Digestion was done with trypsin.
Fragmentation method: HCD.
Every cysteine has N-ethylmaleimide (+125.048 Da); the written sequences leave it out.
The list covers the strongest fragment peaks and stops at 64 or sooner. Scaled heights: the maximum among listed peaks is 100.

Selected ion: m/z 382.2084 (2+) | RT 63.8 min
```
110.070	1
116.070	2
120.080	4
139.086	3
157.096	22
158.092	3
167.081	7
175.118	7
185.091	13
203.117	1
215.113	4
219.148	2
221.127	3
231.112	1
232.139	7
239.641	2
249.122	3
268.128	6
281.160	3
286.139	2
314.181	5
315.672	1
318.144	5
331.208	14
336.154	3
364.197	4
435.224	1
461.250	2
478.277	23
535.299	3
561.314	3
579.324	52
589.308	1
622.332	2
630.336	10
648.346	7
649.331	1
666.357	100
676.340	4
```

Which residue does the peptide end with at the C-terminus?
Arginine, i.e. R.

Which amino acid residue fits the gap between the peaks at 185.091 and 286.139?
The spacing of 101.048 matches threonine (T), whose residue mass is 101.048.

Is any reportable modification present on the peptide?
No reportable modification.

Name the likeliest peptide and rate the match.
1. PSTFVGR (0.99)

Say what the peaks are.
175.118: y1+, 232.139: y2+, 331.208: y3+, 478.277: y4+, 239.641: y4++, 579.324: y5+, 666.357: y6+, 185.091: b2+, 286.139: b3+, 158.092: y1-NH3+, 215.113: y2-NH3+, 314.181: y3-NH3+, 461.250: y4-NH3+, 561.314: y5-H2O+, 281.160: y5-H2O++, 648.346: y6-H2O+, 649.331: y6-NH3+, 167.081: b2-H2O+, 268.128: b3-H2O+, 157.096: a2+, 221.127: int. TF-CO, 231.112: int. TF-H2O, 249.122: int. TF, 318.144: int. STF-H2O, 336.154: int. STF, 435.224: int. STFV, 120.080: Imm-F

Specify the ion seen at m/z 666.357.
For m/z 666.357, the assignment is y6+: the last 6 residues (STFVGR), charge 1+.

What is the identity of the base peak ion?
The peak at m/z 666.357 is assigned to y6+, which represents the last 6 residues (STFVGR), charge 1+.

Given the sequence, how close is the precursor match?
Calculated m/z: 382.2085; error: -0.2 ppm.

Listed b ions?
b2 and b3.